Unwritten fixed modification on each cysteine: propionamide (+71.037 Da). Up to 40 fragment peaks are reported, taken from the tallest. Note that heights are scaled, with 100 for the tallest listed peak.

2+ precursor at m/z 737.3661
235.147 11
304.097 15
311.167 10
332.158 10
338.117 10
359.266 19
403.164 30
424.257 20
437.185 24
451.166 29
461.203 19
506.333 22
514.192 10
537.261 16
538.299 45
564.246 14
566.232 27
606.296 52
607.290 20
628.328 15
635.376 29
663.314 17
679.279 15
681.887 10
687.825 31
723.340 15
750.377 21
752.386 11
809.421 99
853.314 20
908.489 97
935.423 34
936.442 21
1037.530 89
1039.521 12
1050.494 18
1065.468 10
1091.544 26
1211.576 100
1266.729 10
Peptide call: VYCEVCEFLVK (prob. 99%)
PTMs: only the fixed ones
Elemental formula: C67H104N14O19S2
Calculated monoisotopic mass: 1472.7044 Da
Precursor mass error: +9.0 ppm
Matched intensity: 63%
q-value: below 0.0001
Protein match: Prosaposin (PSAP, P07602)
Location: 313-323
Organism: Homo sapiens
Observed mass: 1472.718 Da
Ions assigned:
235.147,a2
304.097,CE internal
338.117,YC internal
359.266,y3
403.164,CEV internal
437.185,b3
451.166,CEF internal
506.333,y4
564.246,CEFL internal
566.232,b4
606.296,y9 2+
635.376,y5
687.825,y10 2+
809.421,y6
908.489,y7
1037.530,y8
1211.576,y9

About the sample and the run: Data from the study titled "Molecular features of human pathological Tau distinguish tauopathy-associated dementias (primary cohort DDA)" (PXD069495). In terms of species, the sample is from Homo sapiens. Experimental condition: material: cerebral cortex; clinical group: chronic traumatic encephalopathy; extract: sarkosyl-insoluble fraction. The sample was digested using trypsin. The experiment used timsTOF Pro as its mass spectrometer.